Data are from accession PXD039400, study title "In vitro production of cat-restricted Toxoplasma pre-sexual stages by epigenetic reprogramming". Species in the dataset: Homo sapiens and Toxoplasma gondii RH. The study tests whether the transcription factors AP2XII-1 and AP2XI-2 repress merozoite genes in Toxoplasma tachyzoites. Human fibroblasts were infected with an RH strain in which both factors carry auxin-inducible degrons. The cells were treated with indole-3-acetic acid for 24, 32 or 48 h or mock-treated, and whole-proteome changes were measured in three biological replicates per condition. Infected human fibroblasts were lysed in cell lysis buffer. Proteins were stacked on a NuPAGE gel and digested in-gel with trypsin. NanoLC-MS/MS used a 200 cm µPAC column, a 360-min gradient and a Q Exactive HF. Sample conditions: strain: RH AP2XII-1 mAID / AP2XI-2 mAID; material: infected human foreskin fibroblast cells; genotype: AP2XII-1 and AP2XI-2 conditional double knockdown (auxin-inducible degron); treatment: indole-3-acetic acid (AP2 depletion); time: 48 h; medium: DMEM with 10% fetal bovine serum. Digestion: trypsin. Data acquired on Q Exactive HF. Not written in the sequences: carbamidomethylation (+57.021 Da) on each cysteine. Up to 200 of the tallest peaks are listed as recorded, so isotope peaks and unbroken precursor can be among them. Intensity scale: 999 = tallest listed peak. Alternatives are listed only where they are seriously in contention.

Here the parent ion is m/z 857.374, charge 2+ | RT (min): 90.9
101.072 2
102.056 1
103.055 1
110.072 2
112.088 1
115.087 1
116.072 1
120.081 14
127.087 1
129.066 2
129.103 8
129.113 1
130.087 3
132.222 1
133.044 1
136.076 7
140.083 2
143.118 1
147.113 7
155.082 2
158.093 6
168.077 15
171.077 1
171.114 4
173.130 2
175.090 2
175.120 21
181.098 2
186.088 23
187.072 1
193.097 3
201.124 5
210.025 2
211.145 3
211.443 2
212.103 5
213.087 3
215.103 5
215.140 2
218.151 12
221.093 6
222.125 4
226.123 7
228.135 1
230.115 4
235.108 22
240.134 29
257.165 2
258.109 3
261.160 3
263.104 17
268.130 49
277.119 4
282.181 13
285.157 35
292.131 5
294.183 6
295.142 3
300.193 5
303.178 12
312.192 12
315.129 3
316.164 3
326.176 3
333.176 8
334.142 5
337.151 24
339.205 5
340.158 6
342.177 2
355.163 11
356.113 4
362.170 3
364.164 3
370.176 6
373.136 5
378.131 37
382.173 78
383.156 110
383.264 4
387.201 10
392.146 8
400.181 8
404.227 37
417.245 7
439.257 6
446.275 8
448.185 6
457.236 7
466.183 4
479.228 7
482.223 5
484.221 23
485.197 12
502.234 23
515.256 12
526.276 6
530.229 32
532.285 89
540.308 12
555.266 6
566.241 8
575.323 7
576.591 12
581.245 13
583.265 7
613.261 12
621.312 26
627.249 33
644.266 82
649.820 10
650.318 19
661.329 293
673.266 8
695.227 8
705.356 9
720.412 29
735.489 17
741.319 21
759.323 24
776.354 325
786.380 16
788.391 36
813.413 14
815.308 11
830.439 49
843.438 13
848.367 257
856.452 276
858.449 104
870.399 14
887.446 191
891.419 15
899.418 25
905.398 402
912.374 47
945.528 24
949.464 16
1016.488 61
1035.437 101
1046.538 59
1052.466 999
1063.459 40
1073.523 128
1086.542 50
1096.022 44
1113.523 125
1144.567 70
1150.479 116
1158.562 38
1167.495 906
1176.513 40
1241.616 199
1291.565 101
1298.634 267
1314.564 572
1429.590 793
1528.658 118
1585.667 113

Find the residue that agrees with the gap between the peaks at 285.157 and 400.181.
With a residue mass of 115.027, aspartate (D) matches the gap of 115.024.

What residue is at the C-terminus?
Arginine (R).

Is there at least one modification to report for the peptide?
No, none to report.

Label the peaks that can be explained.
175.12: y1 +R, 303.18: y2 +Q, 404.23: y3 +T, 532.29: y4 +Q, 661.33: y5 +E, 776.35: y6 +D, 905.40: y7 +E, 1052.47: y8 +F, 1167.50: y9 +D, 1314.56: y10 +F, 1429.59: y11 +D, 1528.66: y12 +V, 1585.67: y13 +G, 186.09: b2 +QG, 285.16: b3 +V, 400.18: b4 +D, 387.20: y3-NH3, 515.26: y4-NH3, 759.32: y6-NH3, 1035.44: y8-NH3, 168.08: b2-H2O, 268.13: b3-NH3, 382.17: b4-H2O, 383.16: b4-NH3, 530.23: b5-NH3, 644.27: b6-H2O, 101.07: a1, 158.09: a2, 848.37: prec-H2O++, 212.10: int QT-H2O, 215.10: int VD, 230.12: int QT, 235.11: int DF-CO, 258.11: int EQ, 263.10: int DF, 277.12: int FE, 362.17: int VDF, 373.14: int DEQ, 378.13: int DFD, 392.15: int DFE, 102.06: imm E, 112.09: imm R-NH3, 120.08: imm F, 129.11: imm R

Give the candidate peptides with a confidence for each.
QGVDFDFEDEQTQR (almost certain)